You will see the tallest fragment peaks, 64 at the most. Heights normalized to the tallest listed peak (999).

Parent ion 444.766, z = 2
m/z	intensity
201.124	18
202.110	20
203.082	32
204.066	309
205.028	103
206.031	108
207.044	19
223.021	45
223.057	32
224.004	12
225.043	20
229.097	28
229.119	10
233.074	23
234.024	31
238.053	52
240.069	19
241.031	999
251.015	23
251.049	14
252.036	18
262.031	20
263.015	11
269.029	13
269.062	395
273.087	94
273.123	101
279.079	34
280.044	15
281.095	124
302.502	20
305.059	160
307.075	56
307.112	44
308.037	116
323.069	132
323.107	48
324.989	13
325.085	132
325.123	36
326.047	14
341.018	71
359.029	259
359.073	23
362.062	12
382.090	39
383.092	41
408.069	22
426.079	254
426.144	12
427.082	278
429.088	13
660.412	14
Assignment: VEVLLGMK
Match confidence: uncertain
Precursor neutral mass: 887.517 Da
Ions assigned:
660.412: y6
229.119: b2
201.124: a2

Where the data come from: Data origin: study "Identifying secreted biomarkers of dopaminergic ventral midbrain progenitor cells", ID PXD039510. Organism of origin: Homo sapiens. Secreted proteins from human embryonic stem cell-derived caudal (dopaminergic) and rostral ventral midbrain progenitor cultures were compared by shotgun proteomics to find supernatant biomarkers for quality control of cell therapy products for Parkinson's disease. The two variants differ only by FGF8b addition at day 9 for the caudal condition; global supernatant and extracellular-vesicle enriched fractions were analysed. Sample details: method: label-free LC-MS/MS, Q Exactive HF-X. Enzyme used for proteolysis: trypsin. These are HCD spectra.